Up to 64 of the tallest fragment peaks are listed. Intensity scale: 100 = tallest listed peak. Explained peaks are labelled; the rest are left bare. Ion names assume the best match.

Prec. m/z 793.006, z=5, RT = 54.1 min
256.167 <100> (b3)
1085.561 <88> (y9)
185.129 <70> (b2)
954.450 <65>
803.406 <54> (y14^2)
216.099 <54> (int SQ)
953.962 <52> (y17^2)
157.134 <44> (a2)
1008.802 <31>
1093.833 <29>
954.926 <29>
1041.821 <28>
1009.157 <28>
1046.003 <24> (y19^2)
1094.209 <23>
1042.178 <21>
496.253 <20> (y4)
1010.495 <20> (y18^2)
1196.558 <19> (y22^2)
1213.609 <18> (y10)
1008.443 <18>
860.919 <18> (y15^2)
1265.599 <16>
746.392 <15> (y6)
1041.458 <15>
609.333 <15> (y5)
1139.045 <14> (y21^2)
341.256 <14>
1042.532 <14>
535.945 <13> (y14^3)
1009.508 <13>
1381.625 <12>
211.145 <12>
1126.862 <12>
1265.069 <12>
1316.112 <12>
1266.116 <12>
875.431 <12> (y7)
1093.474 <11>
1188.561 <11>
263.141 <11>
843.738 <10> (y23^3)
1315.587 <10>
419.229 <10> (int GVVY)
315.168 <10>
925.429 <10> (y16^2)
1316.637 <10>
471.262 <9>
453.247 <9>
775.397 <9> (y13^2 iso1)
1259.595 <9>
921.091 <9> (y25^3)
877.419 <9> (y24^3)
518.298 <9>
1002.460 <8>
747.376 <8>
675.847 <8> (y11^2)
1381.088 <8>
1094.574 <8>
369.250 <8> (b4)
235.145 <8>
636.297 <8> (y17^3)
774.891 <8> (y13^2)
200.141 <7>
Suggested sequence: LAALSQVGVVYVMTHDSVALGEDGPTHQPIEHLASYR
Posterior probability: 99%
Modifications: none | Formula: C175H274N48O55S | Theoretical neutral mass: 3959.9840 Da | Share of listed intensity explained: 57% | Cleavages seen: 22 of 36 | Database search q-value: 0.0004

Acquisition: The biological source of the sample is Pyropia haitanensis. Sample conditions: material: thalli; treatment: hydrated (control). Digestion enzyme: trypsin. Recorded with HCD fragmentation (instrument: Orbitrap Fusion Lumos).